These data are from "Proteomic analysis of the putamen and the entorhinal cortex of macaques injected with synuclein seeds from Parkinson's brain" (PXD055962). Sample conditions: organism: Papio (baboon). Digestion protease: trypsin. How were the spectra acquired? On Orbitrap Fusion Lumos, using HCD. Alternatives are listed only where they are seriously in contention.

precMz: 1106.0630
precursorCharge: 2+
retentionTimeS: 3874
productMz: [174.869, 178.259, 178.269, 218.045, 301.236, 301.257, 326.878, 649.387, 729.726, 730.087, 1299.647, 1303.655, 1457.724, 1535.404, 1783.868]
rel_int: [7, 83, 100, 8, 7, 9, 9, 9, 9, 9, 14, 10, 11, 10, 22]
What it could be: {"SGVALPGTAGTPADSEAGLLEAAR": "60%"}
Observed mass: 2210.111 Da
What each peak is:
  1299.647 y13
  1457.724 y15
  1783.868 y19